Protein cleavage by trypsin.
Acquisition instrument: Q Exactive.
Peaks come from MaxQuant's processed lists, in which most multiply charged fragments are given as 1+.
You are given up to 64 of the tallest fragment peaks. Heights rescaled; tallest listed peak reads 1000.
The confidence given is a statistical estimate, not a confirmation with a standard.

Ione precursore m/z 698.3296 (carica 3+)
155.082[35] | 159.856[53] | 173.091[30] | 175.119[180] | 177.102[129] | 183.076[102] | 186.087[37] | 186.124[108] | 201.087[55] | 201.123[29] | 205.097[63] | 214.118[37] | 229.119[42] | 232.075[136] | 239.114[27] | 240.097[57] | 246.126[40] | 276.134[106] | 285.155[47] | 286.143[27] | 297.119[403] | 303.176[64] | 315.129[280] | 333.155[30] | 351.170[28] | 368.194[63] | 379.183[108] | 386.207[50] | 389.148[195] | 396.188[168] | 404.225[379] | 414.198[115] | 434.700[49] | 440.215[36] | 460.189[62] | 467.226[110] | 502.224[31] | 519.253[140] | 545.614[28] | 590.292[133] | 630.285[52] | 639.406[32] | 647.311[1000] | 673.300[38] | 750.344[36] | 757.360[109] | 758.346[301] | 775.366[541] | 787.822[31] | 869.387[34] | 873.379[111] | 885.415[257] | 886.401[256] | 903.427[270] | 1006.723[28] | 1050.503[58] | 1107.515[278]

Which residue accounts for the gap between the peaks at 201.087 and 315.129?
The gap is 114.042, which matches asparagine (N), residue mass 114.043.

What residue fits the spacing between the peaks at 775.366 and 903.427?
The separation is 128.061, consistent with glutamine (Q) at residue mass 128.059.

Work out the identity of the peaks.
175.12 → y1 +R
303.18 → y2 +Q
404.23 → y3 +T
519.25 → y4 +D
590.29 → y5 +A
647.31 → y6 +G
775.37 → y7 +Q
903.43 → y8 +Q
1050.50 → y9 +F
1107.52 → y10 +G
201.09 → b2 +EA
315.13 → b3 +N
414.20 → b4 +V
758.35 → b7 +AC(+57.02)L
873.38 → b8 +D
502.22 → y4-17
630.29 → y6-17
757.36 → y7-18
379.18 → y7-18^2
885.42 → y8-18
886.40 → y8-17
183.08 → b2-18
297.12 → b3-18
396.19 → b4-18
467.23 → b5-18
173.09 → a2
177.10 → int GF-28
186.09 → int AN
186.12 → int NV-28
201.12 → int LD-28
205.10 → int GF
214.12 → int NV
229.12 → int LD
232.08 → int AC(+57.02)
276.13 → int FQ
285.16 → int ANV
333.16 → int GFQ
389.15 → int C(+57.02)LD
460.19 → int AC(+57.02)LD

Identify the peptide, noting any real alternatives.
1. EANVAC(+57.02)LDLGFQQGADTQR, 0.99

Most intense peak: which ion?
m/z 647.311 corresponds to y6, i.e. the last 6 residues (GADTQR), charge 1+.

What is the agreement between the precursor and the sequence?
That is an error of +1.2 ppm, since the calculated m/z is 698.3287.